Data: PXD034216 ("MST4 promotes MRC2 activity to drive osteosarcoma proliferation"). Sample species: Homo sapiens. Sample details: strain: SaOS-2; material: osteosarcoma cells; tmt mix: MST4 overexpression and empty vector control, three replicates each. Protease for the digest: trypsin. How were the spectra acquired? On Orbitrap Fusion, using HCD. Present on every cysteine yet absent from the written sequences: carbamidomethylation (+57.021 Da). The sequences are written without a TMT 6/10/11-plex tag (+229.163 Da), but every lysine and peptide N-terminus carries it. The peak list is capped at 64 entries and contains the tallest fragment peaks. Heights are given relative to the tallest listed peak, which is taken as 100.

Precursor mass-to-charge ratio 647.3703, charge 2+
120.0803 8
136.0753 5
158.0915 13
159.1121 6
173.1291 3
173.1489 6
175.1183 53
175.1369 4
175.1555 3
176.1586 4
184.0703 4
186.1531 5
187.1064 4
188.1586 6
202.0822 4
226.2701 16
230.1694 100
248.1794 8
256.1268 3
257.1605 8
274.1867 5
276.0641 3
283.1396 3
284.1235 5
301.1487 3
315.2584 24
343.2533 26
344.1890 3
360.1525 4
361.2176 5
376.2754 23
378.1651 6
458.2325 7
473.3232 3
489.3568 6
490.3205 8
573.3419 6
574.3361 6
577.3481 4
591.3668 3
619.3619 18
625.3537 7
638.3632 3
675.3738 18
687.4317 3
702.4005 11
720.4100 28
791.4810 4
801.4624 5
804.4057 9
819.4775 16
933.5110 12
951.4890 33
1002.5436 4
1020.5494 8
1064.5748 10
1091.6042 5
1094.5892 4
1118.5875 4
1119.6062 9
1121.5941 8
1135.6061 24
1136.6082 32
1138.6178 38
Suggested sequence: IFETVNSVR
Conf.: firm, 99%
Also possible: n/a
Modified residues: only the fixed ones | Formula: C55[13C]4H97N14[15N]O17 | Intensity explained: 65% | Bond coverage: 8 of 8 | From protein: Serine/threonine-protein kinase N2 (PKN2, Q16513) | Position in protein: 708-716 | Residues the ladder does not order: none
Annotation: 120.0803 [imm. F] | 158.0915 [y1-NH3] | 159.1121 [internal SV-CO] | 175.1183 [y1] | 184.0703 [internal NS-H2O] | 187.1064 [internal SV] | 202.0822 [internal NS] | 230.1694 [tag ion] | 257.1605 [y2-NH3] | 274.1867 [y2] | 283.1396 [internal VNS-H2O] | 301.1487 [internal VNS] | 315.2584 [a1] | 343.2533 [b1] | 344.1890 [y3-NH3] | 360.1525 [internal FET-H2O] | 361.2176 [y3] | 378.1651 [internal FET] | 458.2325 [y4-NH3] | 490.3205 [b2] | 574.3361 [y5] | 591.3668 [a3] | 619.3619 [b3] | 638.3632 [prec-H2O 2+] | 675.3738 [y6] | 702.4005 [b4-H2O] | 720.4100 [b4] | 791.4810 [a5] | 801.4624 [b5-H2O] | 819.4775 [b5] | 933.5110 [b6] | 951.4890 [y8] | 1002.5436 [b7-H2O] | 1020.5494 [b7] | 1119.6062 [b8]